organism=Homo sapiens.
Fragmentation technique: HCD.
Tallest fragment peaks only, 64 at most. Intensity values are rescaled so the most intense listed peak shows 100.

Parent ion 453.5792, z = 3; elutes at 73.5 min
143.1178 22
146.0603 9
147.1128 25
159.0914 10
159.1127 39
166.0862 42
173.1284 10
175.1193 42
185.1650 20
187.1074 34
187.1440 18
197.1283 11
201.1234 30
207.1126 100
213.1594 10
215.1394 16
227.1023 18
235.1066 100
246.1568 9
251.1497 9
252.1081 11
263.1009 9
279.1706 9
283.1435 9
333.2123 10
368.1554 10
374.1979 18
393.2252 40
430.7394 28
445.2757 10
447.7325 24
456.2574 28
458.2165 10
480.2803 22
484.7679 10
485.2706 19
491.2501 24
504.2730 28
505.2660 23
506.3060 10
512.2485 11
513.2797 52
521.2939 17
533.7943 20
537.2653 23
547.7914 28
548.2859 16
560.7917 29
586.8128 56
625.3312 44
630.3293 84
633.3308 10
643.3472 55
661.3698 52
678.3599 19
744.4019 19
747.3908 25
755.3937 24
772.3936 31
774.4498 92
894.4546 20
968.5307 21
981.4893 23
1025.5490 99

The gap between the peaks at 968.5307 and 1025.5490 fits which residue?
The difference is 57.0183, which corresponds to glycine (G), residue mass 57.0215.

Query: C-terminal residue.
F (phenylalanine).

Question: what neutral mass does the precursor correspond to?
The expression (m/z − 1.00728) × 3 evaluates to 1357.716 Da.

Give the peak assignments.
166.0862,y1+
279.1706,y2+
505.2660,y4+
661.3698,y5+
774.4498,y6+
456.2574,y7++
968.5307,y8+
484.7679,y8++
1025.5490,y9+
513.2797,y9++
586.8128,y10++
630.3293,y11++
187.1074,b2+
504.2730,y9-H2O++
159.1127,a2+
207.1126,SF-CO internal
227.1023,PE internal
235.1066,SF internal
251.1497,HL internal
252.1081,GGH internal

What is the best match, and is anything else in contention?
1. VSFGGHLRPELF (confidence 99%)

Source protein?
Proliferation marker protein Ki-67 (MKI67, P46013), residues 506 to 517.